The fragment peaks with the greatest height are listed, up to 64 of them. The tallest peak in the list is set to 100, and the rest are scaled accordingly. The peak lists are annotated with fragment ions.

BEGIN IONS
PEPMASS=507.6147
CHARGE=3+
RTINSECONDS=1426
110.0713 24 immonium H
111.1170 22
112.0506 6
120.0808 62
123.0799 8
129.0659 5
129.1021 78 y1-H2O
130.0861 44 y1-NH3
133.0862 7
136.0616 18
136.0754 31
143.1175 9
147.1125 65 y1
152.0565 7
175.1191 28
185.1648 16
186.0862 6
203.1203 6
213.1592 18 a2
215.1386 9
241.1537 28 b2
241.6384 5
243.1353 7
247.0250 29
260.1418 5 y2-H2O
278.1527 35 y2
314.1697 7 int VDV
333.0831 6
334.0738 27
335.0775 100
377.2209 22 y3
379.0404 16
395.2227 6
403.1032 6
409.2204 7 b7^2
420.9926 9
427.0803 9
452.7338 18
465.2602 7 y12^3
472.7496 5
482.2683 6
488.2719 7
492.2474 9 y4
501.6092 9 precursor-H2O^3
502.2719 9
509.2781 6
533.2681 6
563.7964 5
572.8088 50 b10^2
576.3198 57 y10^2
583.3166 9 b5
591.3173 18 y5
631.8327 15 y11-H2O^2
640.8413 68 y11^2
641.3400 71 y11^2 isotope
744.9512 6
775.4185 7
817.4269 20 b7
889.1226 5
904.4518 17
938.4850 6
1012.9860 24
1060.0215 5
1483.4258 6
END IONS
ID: (+27.99)-VLEGRPHIVDVMK
Certainty: leaning
Other possibilities: none close
Precursor neutral mass: 1519.822 Da

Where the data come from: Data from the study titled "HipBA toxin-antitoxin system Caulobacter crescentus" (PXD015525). Species sampled: Caulobacter vibrioides NA1000. The study examines three hipBA toxin-antitoxin modules in Caulobacter crescentus and their role in antibiotic persistence and phosphorylation of aminoacyl-tRNA synthetases. These runs are an initial phosphoproteome of unstressed wild-type NA1000 in exponential growth, analysed as strong cation exchange fractions enriched for phosphopeptides. The sample: strain: NA1000; material: cells; genotype: wild type; time: exponential phase; medium: PYE; extract: SCX fraction, IMAC phosphopeptide enrichment. Proteolytic enzyme: trypsin. Fragmentation by HCD; spectra measured on Q Exactive.